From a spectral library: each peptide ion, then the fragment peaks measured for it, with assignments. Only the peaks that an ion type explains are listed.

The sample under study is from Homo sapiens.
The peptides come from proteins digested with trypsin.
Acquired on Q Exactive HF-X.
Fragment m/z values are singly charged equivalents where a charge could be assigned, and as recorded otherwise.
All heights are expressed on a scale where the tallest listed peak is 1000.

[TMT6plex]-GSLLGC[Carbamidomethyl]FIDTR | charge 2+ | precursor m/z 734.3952
productMz 112.087 | relInt 36 | id immonium R-NH3
productMz 120.081 | relInt 138 | id immonium F
productMz 133.043 | relInt 40 | id immonium C(cam)
productMz 158.092 | relInt 64 | id y1-NH3
productMz 171.113 | relInt 21 | id int. LG
productMz 175.119 | relInt 240 | id y1
productMz 217.082 | relInt 19 | id int. DT
productMz 218.059 | relInt 16 | id int. GC[Carbamidomethyl]
productMz 230.170 | relInt 311 | id whole tag
productMz 258.156 | relInt 21 | id y2-H2O
productMz 259.140 | relInt 76 | id y2-NH3
productMz 259.197 | relInt 20 | id a1
productMz 276.167 | relInt 1000 | id y2
productMz 287.193 | relInt 57 | id b1
productMz 346.228 | relInt 38 | id a2
productMz 365.128 | relInt 18 | id int. GC[Carbamidomethyl]F
productMz 374.167 | relInt 19 | id y3-NH3
productMz 374.223 | relInt 95 | id b2
productMz 391.193 | relInt 17 | id y3
productMz 459.312 | relInt 63 | id a3
productMz 487.307 | relInt 141 | id b3
productMz 572.396 | relInt 22 | id a4
productMz 600.391 | relInt 119 | id b4
productMz 657.413 | relInt 62 | id b5
productMz 817.443 | relInt 119 | id b6
productMz 868.396 | relInt 29 | id y7
productMz 936.517 | relInt 45 | id a7
productMz 964.512 | relInt 88 | id b7
productMz 981.481 | relInt 31 | id y8
productMz 1077.597 | relInt 27 | id b8
productMz 1181.598 | relInt 13 | id y10
productMz 1192.623 | relInt 155 | id b9
productMz 1467.777 | relInt 483 | id parent
ID confidence: 99%

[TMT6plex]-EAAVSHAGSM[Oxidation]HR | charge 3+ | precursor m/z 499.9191
productMz 110.072 | relInt 1000 | id immonium H
productMz 112.087 | relInt 25 | id immonium R-NH3
productMz 158.093 | relInt 26 | id y1-NH3
productMz 175.120 | relInt 197 | id y1
productMz 181.109 | relInt 30 | id int. HA-CO
productMz 197.104 | relInt 56 | id int. SH-CO
productMz 207.088 | relInt 19 | id int. SH-H2O
productMz 209.104 | relInt 25 | id int. HA
productMz 225.099 | relInt 48 | id int. SH
productMz 230.171 | relInt 93 | id whole tag
productMz 295.152 | relInt 30 | id y2-NH3
productMz 312.179 | relInt 34 | id y2
productMz 331.219 | relInt 27 | id a1
productMz 359.215 | relInt 49 | id b1
productMz 403.724 | relInt 46 | id b6-H2O^2
productMz 412.728 | relInt 31 | id b6^2
productMz 430.251 | relInt 127 | id b2
productMz 448.247 | relInt 29 | id b7^2
productMz 473.294 | relInt 46 | id a3
productMz 478.588 | relInt 35 | id parent-CH4SO^3
productMz 482.248 | relInt 31 | id y4-CH4SO
productMz 520.275 | relInt 19 | id b9^2
productMz 539.270 | relInt 319 | id y5-CH4SO
productMz 572.363 | relInt 66 | id a4
productMz 600.358 | relInt 310 | id b4
productMz 603.268 | relInt 96 | id y5
productMz 610.308 | relInt 390 | id y6-CH4SO
productMz 659.396 | relInt 21 | id a5
productMz 669.380 | relInt 172 | id b5-H2O
productMz 674.305 | relInt 107 | id y6
productMz 687.390 | relInt 398 | id b5
productMz 747.367 | relInt 34 | id y7-CH4SO
productMz 811.364 | relInt 55 | id y7
productMz 834.398 | relInt 47 | id y8-CH4SO
ID confidence: 99%

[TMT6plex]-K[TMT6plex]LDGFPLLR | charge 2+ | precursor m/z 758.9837
productMz 112.087 | relInt 81 | id immonium R-NH3
productMz 120.081 | relInt 72 | id immonium F
productMz 158.092 | relInt 86 | id y1-NH3
productMz 175.119 | relInt 651 | id y1
productMz 230.170 | relInt 1000 | id whole tag
productMz 271.176 | relInt 47 | id y2-NH3
productMz 288.203 | relInt 76 | id y2
productMz 481.313 | relInt 61 | id y4-NH3
productMz 498.340 | relInt 40 | id y4
productMz 587.428 | relInt 71 | id b1
productMz 702.430 | relInt 398 | id y6
productMz 815.539 | relInt 297 | id b3
productMz 930.542 | relInt 39 | id y8
productMz 991.634 | relInt 146 | id a5
productMz 1019.630 | relInt 195 | id b5
productMz 1116.682 | relInt 82 | id b6
productMz 1201.773 | relInt 53 | id a7
productMz 1229.765 | relInt 166 | id b7
productMz 1342.841 | relInt 34 | id b8
productMz 1516.962 | relInt 796 | id parent
ID confidence: 99%